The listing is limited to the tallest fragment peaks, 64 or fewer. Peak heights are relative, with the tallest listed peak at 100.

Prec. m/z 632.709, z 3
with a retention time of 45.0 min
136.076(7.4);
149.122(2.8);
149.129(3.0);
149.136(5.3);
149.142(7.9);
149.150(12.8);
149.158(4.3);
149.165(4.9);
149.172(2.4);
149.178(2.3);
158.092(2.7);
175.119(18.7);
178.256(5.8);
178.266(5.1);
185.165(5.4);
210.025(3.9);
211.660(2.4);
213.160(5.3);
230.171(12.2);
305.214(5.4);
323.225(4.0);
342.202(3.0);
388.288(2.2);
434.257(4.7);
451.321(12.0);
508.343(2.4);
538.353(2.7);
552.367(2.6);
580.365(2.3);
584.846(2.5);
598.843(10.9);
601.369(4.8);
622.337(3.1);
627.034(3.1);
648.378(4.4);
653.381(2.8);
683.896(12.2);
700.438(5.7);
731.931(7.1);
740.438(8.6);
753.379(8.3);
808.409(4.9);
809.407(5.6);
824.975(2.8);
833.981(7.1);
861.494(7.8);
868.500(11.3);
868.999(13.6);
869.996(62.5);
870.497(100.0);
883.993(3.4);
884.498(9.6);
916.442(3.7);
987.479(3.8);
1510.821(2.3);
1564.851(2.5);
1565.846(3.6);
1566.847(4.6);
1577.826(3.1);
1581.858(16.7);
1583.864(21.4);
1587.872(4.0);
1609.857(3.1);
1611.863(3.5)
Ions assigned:
* 158.09 = y1-NH3
* 175.12 = y1
* 305.21 = whole tag
* 434.26 = b1
* 598.84 = b5^2+
* 601.37 = y5
* 627.03 = p-NH3^3+
* 648.38 = b6^2+
* 683.90 = b7^2+
* 700.44 = y6
* 731.93 = y10^2+
* 740.44 = b8^2+
* 861.49 = b10^2+
Sequence: [TMTpro]-ESK[TMTpro]NEVALLER (99%)
Formula: C70[13C]14H144N18[15N]4O26
Cleavages seen: 6 of 10
From protein: Cation-dependent mannose-6-phosphate receptor (M6pr, P24668)
Protein's organism: Mus musculus
Order taken from the database: S2-E5, L9-E10
Apparently also in the isolation window: [TMTpro]-DTTMYAVSADSK[TMTpro] [z=3] - y1 451.32, y2 538.35, b3 622.34, y3 653.38, b4 753.38, b5 916.44, b6 987.48

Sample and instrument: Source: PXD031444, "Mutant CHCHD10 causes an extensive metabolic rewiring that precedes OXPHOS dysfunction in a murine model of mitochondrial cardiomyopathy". Sample: Mus musculus. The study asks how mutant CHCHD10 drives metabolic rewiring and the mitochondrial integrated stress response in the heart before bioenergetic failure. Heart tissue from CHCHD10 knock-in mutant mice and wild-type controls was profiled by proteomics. Experimental condition: material: heart. enzyme=trypsin. Instrument and fragmentation method: Orbitrap Fusion Lumos, HCD.